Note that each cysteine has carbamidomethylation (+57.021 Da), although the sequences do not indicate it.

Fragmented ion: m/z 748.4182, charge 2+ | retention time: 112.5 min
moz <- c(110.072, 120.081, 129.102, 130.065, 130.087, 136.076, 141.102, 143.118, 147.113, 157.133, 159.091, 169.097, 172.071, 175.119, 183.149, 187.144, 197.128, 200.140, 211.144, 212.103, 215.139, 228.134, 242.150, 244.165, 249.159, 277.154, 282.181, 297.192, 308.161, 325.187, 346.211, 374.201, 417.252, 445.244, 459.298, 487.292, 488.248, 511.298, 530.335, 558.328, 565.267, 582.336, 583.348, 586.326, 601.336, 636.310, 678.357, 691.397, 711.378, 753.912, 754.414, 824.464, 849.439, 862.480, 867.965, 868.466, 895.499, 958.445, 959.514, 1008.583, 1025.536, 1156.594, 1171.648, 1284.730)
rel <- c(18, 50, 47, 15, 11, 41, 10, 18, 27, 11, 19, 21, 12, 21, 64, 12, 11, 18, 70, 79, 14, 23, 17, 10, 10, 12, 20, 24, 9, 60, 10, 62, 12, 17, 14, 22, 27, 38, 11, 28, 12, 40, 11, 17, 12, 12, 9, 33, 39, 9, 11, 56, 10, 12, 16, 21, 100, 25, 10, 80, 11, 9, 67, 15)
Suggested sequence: (carb)-APLYLALEAHNLK
Probability correct: 80%
Next best: nothing close
Peak labels: immonium H at 110.072; y1-H2O at 129.102; y1-NH3 at 130.087; immonium Y at 136.076; y1 at 147.113; internal-PL-CO at 183.149; internal-NL-CO at 200.140; internal-PL at 211.144; b2 at 212.103; internal-NL at 228.134; internal-LY-CO at 249.159; internal-LY at 277.154; a3 at 297.192; b3 at 325.187; internal-PLYL at 487.292; b4 at 488.248; y4 at 511.298; internal-PLYLA at 558.328; y5 at 582.336; y10++ at 586.326; b5 at 601.336; y12++ at 691.397; y6 at 711.378; y7 at 824.464; y8 at 895.499; y9 at 1008.583; y10 at 1171.648; y11 at 1284.730

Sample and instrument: Species sampled: Tenebrio molitor. Conditions of this sample: material: ovary; time: 1 days post-eclosion. Proteins were digested with trypsin. Peptides were fragmented with HCD and the spectra were recorded on Q Exactive HF.